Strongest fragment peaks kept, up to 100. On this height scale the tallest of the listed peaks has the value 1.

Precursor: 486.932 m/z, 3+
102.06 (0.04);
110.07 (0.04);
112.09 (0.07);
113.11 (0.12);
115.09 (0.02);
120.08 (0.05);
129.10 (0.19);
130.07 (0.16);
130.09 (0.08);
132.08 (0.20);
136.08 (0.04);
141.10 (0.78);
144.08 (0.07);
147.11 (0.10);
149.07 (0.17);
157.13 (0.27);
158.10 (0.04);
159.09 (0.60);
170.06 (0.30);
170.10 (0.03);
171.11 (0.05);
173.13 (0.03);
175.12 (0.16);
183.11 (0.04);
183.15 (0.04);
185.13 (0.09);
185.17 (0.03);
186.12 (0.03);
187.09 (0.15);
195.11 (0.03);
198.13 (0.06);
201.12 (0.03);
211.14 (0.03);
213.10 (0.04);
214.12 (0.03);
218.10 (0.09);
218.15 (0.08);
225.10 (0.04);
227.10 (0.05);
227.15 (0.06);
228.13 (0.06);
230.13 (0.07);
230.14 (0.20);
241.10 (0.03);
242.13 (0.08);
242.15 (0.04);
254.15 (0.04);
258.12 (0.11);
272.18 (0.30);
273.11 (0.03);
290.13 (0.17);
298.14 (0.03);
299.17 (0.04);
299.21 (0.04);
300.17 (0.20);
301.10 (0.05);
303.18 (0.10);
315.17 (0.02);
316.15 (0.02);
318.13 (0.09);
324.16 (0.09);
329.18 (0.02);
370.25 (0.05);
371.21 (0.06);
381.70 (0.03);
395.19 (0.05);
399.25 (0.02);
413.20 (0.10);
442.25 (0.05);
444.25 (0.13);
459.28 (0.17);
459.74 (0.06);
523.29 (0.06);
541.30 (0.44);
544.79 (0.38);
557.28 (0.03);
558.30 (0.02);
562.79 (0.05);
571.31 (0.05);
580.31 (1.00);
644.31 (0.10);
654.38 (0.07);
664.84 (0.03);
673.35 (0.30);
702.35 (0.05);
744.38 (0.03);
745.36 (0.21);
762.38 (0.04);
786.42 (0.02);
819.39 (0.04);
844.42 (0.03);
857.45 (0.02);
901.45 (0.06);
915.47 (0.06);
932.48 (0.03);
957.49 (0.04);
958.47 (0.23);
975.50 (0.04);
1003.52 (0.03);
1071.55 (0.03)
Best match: IWALGGVTSDRQR (prob. 0.99)
Chemical formula: C63H103N21O19
Bond coverage: 9 of 12
Protein match: Calcium-activated chloride channel regulator 1 (Clca1, Q9D7Z6)
Protein positions: 676-688
Species: Mus musculus
Observed mass: 1457.774 Da
Residues whose order the peaks leave open: G6-V7, T8-D10
Peak annotations:
ion	m/z
y1+	175.12
y2+	303.18
y3+	459.28
y3++	230.14
y6+	762.38
y6++	381.70
y8++	459.74
y9+	975.50
y10++	544.79
y11++	580.31
y12++	673.35
b2+	300.17
b3+	371.21
y3-NH3+	442.25
y4-NH3+	557.28
y5-NH3+	644.31
y6-H2O+	744.38
y6-NH3+	745.36
y7-NH3+	844.42
y8-NH3+	901.45
y9-H2O+	957.49
y9-NH3+	958.47
y10-NH3+	1071.55
y11-H2O++	571.31
y12-NH3++	664.84
a2+	272.18
AL-CO internal	157.13
LG internal	171.11
VT-CO internal	173.13
VT-H2O internal	183.11
AL internal	185.13
VT internal	201.12
GGV internal	214.12
LGG internal	228.13
WA-CO internal	230.13
ALG internal	242.15
WA internal	258.12
ALGG internal	299.17
GGVT internal	315.17
imm R-NH3	112.09
imm W	159.09

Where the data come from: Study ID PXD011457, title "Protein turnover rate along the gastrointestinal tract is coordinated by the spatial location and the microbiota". Organism(s): Mus musculus. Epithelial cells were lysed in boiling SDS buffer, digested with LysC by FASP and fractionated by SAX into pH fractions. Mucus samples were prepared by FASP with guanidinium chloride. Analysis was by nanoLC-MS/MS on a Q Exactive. Fragmentation was carried out by HCD.